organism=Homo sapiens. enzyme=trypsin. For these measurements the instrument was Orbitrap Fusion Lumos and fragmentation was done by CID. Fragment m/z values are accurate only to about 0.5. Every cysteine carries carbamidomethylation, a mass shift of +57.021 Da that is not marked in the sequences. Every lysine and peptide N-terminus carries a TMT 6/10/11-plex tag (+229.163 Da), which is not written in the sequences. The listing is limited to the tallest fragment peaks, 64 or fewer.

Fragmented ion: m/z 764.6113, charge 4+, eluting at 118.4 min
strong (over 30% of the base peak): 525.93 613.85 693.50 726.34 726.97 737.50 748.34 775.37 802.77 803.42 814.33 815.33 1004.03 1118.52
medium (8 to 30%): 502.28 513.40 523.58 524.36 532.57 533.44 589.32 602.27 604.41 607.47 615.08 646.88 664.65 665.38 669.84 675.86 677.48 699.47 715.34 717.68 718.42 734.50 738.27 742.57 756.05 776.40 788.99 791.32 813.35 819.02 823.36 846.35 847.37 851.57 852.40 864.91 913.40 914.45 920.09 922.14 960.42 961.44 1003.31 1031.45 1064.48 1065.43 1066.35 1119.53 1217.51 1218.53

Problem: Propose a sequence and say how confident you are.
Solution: DQEPDVHYDFEPHVSANAWSPVMR (99%)

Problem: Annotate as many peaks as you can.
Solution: [(502.28, "y4"), (589.32, "y5"), (775.37, "y6"), (846.35, "y7"), (960.42, "y8"), (1031.45, "y9"), (1118.52, "y10"), (1217.51, "y11"), (726.34, "y13++"), (791.32, "y14++"), (864.91, "y15++"), (922.14, "y16++"), (748.34, "y19+++"), (602.27, "b3"), (814.33, "b5"), (913.40, "b6"), (525.93, "b7++"), (607.47, "b8++"), (802.77, "b11++"), (851.57, "b12++"), (920.09, "b13++"), (613.85, "b13+++"), (737.50, "b17+++"), (699.47, "b4 or b16+++"), (776.40, "y6 isotope"), (815.33, "b5 isotope"), (847.37, "y7 isotope"), (914.45, "b6 isotope"), (961.44, "y8 isotope"), (1119.53, "y10 isotope"), (1218.53, "y11 isotope")]